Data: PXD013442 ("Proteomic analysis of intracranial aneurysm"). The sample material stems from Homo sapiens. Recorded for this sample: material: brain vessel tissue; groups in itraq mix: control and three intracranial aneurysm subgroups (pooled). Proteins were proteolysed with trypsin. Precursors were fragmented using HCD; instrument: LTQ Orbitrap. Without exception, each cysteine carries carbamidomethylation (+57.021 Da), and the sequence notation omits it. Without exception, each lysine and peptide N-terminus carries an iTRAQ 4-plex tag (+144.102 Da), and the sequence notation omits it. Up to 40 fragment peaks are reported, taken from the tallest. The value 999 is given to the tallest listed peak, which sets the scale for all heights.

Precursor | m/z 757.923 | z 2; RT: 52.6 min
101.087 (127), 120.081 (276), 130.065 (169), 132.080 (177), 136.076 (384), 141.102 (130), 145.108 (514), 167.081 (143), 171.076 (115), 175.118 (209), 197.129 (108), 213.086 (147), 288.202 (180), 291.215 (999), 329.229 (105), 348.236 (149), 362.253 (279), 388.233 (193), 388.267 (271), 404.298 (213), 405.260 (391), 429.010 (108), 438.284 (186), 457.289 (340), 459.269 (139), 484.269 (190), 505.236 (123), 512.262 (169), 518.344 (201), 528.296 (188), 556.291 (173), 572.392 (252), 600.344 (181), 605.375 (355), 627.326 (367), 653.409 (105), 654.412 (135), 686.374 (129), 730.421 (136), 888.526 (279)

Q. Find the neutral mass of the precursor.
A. In daltons, 1513.831, from (m/z − 1.00728) × 2.

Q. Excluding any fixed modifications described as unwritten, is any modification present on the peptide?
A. Nope.

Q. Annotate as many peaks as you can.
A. y1 +K (291.22), y2 +N (405.26), y3 +L (518.34), y4 +S (605.38), y7 +PSV (888.53), b3 +YTF (556.29), b4 +A (627.33), y2-NH3 (388.23), a3 (528.30), imm F (120.08), imm Y (136.08), cleaved tag (145.11)

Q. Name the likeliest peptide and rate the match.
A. YTFAPSVSLNK
Probability: 99%

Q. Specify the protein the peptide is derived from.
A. PDZ and LIM domain protein 7 (PDLIM7, Q9NR12), residues 104 to 114.

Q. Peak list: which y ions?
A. y1, y2, y3, y4 and y7.

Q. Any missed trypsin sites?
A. Count: 0.